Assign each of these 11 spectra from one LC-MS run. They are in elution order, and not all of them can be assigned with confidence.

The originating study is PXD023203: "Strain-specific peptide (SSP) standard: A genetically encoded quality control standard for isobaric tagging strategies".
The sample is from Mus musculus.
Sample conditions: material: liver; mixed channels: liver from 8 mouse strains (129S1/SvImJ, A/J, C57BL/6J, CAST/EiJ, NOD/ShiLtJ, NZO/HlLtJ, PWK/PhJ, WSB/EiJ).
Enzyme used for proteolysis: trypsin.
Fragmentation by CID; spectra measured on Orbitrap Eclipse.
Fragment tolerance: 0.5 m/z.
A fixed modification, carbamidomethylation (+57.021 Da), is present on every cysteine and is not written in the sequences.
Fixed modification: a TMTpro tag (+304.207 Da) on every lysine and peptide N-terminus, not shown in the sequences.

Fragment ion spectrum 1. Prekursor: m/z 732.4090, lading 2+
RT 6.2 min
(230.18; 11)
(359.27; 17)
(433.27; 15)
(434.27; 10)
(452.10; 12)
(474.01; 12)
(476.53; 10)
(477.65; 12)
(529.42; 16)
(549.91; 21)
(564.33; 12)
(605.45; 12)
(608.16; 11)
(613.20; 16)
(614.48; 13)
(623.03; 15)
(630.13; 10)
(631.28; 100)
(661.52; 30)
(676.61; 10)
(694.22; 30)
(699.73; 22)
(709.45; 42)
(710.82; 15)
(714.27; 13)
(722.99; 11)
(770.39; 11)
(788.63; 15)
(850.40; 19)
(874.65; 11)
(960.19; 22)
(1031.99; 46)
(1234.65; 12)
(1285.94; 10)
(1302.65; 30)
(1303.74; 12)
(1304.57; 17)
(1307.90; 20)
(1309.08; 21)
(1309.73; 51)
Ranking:
#1 QAHEAS(fo)GK: 85%
Modified residues: formylation on S6; Formula: C50[13C]14H104N14[15N]4O20; Precursor mass error: +0.6 ppm
Peak annotations: y_4 = 694.22; y_6 = 960.19; b_4 = 770.39; a_3 = 613.20; b_1 or y_1-H2O = 433.27; y_3 or b_3-H2O = 623.03

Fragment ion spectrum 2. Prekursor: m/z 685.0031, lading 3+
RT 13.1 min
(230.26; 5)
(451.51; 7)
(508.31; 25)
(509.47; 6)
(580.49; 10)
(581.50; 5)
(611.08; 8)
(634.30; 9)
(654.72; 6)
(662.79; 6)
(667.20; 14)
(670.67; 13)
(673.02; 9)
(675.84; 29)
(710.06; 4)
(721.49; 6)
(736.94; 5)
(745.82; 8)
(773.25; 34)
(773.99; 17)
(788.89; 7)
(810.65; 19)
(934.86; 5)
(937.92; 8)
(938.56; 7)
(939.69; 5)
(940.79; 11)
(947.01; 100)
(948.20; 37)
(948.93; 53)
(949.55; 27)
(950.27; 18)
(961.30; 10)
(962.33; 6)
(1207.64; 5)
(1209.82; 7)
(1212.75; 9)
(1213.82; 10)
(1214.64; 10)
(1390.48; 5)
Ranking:
#1 EEAAAGSGSTGEGDGK plus a sodium ion in place of a proton (+21.982 Da), site not determined: 40%
Peak annotations: y_1 = 451.51; y_2 = 508.31; y_10++ = 611.08; y_14++ = 745.82; y_15++ = 810.65; b_3 = 634.30; b_14++ = 773.25; y_14-H2O++ = 736.94; b_12-H2O++ = 667.20; y_2 M+1 = 509.47

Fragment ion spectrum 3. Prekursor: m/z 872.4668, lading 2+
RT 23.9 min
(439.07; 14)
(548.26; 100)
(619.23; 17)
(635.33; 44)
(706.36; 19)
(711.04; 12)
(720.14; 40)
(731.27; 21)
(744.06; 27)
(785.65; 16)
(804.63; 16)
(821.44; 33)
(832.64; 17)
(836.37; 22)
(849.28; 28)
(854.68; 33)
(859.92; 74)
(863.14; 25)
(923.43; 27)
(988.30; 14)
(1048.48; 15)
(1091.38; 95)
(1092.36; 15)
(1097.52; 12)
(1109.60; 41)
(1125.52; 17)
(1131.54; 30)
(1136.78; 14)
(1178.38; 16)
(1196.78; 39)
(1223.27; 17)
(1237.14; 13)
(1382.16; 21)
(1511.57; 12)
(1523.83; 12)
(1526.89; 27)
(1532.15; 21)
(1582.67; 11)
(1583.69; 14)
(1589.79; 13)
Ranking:
#1 TDSAT(fo)DTTAPK: 55%
#2 TDS(fo)ATDTTAPK: 25%
#3 T(fo)DSATDTTAPK: 5%
The site of the modification is ambiguous.
Peak annotations, taking the likeliest candidate: y_2 = 548.26; y_3 = 619.23; y_4 = 720.14; y_5 = 821.44; y_8 = 1136.78; b_6 = 923.43; b_8 = 1125.52; y_7-NH3 = 1048.48; b_9-H2O = 1178.38; a_8 = 1097.52; precursor-H2O++ = 863.14

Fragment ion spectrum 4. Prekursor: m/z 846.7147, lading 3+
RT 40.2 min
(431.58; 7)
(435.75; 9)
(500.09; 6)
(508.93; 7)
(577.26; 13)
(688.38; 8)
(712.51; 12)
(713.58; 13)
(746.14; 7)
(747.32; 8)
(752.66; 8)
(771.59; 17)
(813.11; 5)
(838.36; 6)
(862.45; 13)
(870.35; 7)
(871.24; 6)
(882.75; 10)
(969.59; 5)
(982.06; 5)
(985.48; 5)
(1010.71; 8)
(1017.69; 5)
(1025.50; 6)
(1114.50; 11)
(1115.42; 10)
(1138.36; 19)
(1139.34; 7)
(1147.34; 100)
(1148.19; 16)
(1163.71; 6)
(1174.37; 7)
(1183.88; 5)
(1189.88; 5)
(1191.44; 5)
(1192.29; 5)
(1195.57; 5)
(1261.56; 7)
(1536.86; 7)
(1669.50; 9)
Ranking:
#1 EQAGGDATENFEDVGHS(fo)TDAR: 50%
#2 EQAGGDATENFEDVGHST(fo)DAR: 40%
The site of the modification is ambiguous.
Peak annotations, taking the likeliest candidate: y_5 = 577.26; y_8 = 870.35; y_8++ = 435.75; y_9 = 985.48; y_10 = 1114.50; y_11 = 1261.56; y_12++ = 688.38; y_13++ = 752.66; b_5 = 747.32; b_6 = 862.45; b_9 = 1163.71; b_19++ = 1147.34; b_19-H2O++ or b_19-NH3++ = 1138.36

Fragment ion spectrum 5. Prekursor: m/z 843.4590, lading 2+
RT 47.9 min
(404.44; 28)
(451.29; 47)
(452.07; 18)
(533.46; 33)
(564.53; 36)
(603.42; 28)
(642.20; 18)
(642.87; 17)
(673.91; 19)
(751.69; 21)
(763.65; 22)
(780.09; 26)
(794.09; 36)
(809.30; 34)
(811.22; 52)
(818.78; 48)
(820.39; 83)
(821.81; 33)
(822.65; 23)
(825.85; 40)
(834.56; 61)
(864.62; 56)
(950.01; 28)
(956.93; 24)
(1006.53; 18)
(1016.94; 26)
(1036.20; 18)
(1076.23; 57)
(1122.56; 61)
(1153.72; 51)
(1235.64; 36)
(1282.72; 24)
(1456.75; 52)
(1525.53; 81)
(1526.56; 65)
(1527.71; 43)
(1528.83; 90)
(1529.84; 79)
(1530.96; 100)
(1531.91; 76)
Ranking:
#1 VET(fo)SDEEIK: 60%
#2 VETS(fo)DEEIK: 30%
The site of the modification is ambiguous.
Peak annotations, taking the likeliest candidate: y_1 = 451.29; y_2 = 564.53; y_7 = 1153.72; y_8 = 1282.72; y_8++ = 642.20; b_1 = 404.44; b_2 = 533.46; b_5 = 864.62; b_7 = 1122.56; b_8 = 1235.64; y_6-H2O = 1006.53; precursor-H2O++ = 834.56

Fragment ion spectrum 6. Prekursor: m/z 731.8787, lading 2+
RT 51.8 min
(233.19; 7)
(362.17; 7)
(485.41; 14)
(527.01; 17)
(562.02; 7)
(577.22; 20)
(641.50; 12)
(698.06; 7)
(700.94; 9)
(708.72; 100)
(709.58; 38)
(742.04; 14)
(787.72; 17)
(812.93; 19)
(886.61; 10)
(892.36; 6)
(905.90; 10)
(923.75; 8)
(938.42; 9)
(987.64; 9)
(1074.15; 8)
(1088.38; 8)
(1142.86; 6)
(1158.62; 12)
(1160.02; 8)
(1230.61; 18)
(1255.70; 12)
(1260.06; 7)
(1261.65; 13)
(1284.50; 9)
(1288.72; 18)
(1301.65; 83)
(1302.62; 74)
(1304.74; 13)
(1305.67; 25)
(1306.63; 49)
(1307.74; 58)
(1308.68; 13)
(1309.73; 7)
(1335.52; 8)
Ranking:
#1 GYS(fo)FVTTAER: 40%
Peak annotations: y_8 = 938.42; b_1 = 362.17; b_5 = 886.61; b_6 = 987.64; b_9 = 1288.72

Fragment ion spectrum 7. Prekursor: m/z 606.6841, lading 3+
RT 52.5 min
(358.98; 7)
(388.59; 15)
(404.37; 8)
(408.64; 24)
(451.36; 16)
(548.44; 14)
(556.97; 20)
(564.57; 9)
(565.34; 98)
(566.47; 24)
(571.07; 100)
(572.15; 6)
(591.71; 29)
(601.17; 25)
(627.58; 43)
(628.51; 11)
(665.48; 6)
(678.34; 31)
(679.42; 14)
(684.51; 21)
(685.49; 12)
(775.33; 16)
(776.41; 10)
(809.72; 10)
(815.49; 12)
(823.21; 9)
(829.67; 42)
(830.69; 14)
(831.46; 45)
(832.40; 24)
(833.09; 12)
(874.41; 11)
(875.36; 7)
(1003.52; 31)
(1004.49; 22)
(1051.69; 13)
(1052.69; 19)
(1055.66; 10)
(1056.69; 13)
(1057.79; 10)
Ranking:
#1 GVS(fo)QAVEHINK: 75%
Peak annotations: y_1 = 451.36; y_2 = 565.34; y_3 = 678.34; y_4 = 815.49; b_5 = 775.33; b_5++ = 388.59; b_6 = 874.41; b_7 = 1003.52; b_8++ = 571.07; b_9++ = 627.58; b_10++ = 684.51; a_3 or y_2-NH3 = 548.44; y_2 M+1 = 566.47; b_5 M+1 = 776.41; b_6 M+1 = 875.36; b_7 M+1 = 1004.49

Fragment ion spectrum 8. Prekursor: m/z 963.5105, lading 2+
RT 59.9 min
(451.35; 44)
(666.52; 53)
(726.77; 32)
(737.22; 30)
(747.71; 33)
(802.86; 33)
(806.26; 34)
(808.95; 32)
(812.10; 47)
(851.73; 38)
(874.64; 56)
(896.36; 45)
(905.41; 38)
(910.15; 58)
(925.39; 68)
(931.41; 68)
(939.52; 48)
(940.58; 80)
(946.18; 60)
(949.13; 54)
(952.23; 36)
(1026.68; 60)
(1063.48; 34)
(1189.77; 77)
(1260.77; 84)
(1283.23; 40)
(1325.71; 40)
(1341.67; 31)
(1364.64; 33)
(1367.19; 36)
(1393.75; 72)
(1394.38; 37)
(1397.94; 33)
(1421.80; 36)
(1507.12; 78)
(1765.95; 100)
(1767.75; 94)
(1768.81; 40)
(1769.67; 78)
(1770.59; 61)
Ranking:
#1 DIS(fo)TNYYASQK: 50%
#2 DIST(fo)NYYASQK: 40%
The site of the modification is ambiguous.
Peak annotations, taking the likeliest candidate: y_1 = 451.35; y_3 = 666.52; y_6 = 1063.48; y_9 = 1393.75; y_10 = 1507.12; b_6 = 1026.68; b_7 = 1189.77; b_8 = 1260.77

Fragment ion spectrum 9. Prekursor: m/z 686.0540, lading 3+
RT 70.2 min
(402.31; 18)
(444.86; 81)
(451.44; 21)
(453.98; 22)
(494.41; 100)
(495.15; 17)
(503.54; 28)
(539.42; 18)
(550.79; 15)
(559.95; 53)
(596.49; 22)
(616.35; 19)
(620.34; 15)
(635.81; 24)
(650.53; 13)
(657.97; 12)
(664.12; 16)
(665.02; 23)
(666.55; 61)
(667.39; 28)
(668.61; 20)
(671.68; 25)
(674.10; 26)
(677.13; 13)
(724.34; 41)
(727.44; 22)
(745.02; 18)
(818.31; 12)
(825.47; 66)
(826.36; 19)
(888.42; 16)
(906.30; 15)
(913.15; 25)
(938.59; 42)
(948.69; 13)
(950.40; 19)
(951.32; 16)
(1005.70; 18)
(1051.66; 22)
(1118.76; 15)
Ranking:
#1 S(fo)VTGQTVLITGAGHGIGR: 45%
#2 SVT(fo)GQTVLITGAGHGIGR: 35%
#3 SVTGQT(fo)VLITGAGHGIGR: 5%
The site of the modification is ambiguous.
Peak annotations, taking the likeliest candidate: y_4 = 402.31; y_5 = 539.42; y_6 = 596.49; y_7 = 667.39; y_8 = 724.34; y_9 = 825.47; y_10 = 938.59; y_11 = 1051.66; b_3 = 620.34; b_7 = 1005.70; b_8 = 1118.76; b_8++ = 559.95; b_9++ = 616.35; b_16++ = 913.15; b_10-H2O++ = 657.97; y_9 M+1 = 826.36

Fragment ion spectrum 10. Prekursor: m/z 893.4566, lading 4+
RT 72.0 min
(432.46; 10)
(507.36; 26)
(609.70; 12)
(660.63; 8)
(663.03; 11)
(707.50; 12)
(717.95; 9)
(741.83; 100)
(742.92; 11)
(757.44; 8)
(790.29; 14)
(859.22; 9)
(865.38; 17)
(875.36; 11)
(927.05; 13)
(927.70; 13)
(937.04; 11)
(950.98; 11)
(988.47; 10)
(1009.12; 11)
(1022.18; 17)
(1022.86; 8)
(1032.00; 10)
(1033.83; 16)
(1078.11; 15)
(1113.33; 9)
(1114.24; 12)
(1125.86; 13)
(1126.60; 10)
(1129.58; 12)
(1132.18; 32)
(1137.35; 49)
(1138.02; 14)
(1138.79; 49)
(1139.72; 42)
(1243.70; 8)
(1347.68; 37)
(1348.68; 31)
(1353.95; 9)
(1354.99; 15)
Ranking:
#1 SDSLRPALNSPVERPSPDLEEGEASVQTER picked at isotope +1: 60%
Peak annotations: y_7 = 790.29; y_12 = 1347.68; y_20++ = 1113.33; y_28+++ = 1022.18; b_2 = 507.36; b_4 = 707.50; b_5++ = 432.46; b_18+++ = 741.83; b_23+++ = 927.70; y_12 M+1 = 1348.68

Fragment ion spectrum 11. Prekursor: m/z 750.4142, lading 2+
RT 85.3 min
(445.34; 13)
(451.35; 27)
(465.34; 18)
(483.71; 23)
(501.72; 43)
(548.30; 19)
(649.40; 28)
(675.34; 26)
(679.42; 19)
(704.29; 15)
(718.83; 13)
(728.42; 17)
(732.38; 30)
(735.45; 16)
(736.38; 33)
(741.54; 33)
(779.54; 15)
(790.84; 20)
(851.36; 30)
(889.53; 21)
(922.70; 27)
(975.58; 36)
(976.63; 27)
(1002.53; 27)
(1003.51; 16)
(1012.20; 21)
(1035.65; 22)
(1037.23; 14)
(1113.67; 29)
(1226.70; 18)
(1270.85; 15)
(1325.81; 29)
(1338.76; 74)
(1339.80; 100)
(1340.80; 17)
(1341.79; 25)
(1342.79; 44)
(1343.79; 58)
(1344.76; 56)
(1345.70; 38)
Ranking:
#1 CLASFTELVR: 99%
Modified residues: only the fixed ones; Formula: C60[13C]7H111N15[15N]2O19S; Precursor mass error: +0.0 ppm
Peak annotations: y_7 = 851.36; y_8 = 922.70; y_9 = 1035.65; b_1 = 465.34; b_3 = 649.40; b_4 = 736.38; b_7 = 1113.67; b_8 = 1226.70; b_9 = 1325.81; precursor-H2O++ = 741.54